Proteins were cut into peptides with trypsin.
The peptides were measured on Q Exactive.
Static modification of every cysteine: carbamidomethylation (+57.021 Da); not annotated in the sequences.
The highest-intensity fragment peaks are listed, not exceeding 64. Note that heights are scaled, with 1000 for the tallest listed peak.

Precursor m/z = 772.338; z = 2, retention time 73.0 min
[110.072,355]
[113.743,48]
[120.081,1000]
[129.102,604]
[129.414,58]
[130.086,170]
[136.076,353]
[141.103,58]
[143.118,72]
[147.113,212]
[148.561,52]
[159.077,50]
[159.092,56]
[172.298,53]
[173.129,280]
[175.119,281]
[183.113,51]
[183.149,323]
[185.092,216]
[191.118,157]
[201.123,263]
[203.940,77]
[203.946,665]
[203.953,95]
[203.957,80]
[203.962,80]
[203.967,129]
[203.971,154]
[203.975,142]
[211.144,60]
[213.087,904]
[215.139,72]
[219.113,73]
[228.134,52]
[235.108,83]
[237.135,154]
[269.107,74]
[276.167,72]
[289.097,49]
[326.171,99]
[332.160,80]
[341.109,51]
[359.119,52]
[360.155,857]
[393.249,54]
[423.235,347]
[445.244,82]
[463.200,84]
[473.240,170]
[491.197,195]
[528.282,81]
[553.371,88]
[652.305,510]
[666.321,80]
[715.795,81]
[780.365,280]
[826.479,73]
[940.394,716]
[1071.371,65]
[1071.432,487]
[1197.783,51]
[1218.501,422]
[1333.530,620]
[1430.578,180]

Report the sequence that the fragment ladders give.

Neutral precursor mass: 1542.661 Da, from m/z 772.338 at charge 2+.

y ions: C-terminus first, starting mass water plus a proton (19.018):
y1 175.119: +156.101 = R
y2 276.167: +101.048 = T
y3 423.235: +147.068 = F
y 652.305: +229.070 = a gap that fits D + N (order open)
y 780.365: +128.060 = Q
y 940.394: +160.029 = C(+57.02)
y 1071.432: +131.038 = M
y 1218.501: +147.069 = F
y 1333.530: +115.029 = D
y 1430.578: +97.048 = P
Spacing between the final y ion and MH+: 113.09 = L/I

In the b series, reading runs from the N-terminus and begins at a proton (1.007):
b2 211.144: +210.137 = a gap that fits L/I + P (order open)
b3 326.171: +115.027 = D
b4 473.240: +147.069 = F

These steps get as far as LPDFMCQ[229.070 Da]FTR, leaving the gaps open. L = Leu or Ile.

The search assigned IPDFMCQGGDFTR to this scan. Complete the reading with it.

229.070 = GGD (calculated 229.070)
Calculated mass 1542.660 Da; observed 1542.661 Da.

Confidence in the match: secure
Peaks accounted for:
120.081  imm(F)
175.119  y1+
183.149  a2+
185.092  internal PD-CO
211.144  b2+
213.087  internal PD
276.167  y2+
289.097  internal CQ
326.171  b3+
360.155  internal PDF
423.235  y3+
445.244  a4+
473.240  b4+
491.197  internal PDFM
652.305  y6+
715.795  y12++
780.365  y7+
940.394  y8+
1071.432  y9+
1218.501  y10+
1333.530  y11+
1430.578  y12+